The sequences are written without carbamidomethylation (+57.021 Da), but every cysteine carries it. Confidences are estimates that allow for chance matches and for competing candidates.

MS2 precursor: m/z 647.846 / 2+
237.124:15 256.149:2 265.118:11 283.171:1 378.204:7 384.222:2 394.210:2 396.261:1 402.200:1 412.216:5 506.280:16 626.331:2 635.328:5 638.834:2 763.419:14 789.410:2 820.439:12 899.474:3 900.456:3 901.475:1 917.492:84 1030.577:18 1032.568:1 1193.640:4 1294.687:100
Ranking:
- TYLPGKEPHPR [0.99]
Modifications: none; Chemical formula: C59H91N17O16; Cleavages seen: 7 of 10; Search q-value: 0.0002; From protein: NADH dehydrogenase (Quinone) (Amuc_1612, B2ULY8); Species: Akkermansia muciniphila; Cleavage: one end was not made by the enzyme
Annotation: 1294.687: precursor, 917.492: y(8), 1030.577: y(9), 506.280: y(4), 237.124: a(2), 763.419: y(6), 820.439: y(7), 265.118: b(2), 378.204: b(3), 412.216: PGKE internal, 635.328: y(5), 1193.640: y(10), 899.474: y(8)-18, 789.410: b(7), 396.261: LPGK internal

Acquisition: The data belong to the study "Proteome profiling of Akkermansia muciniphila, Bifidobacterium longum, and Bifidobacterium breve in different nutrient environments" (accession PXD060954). Species: Akkermansia muciniphila ATCC BAA-835. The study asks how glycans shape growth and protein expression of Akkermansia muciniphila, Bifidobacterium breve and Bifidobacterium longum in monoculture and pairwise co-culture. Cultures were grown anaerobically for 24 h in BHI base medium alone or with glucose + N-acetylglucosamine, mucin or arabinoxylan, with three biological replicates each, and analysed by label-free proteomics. Experimental condition: strain: ATCC BAA-835; treatment: monoculture; medium: BHI base medium; material: cell pellet; time: 24 h. The sample was digested using trypsin. Instrument of acquisition: timsTOF Pro.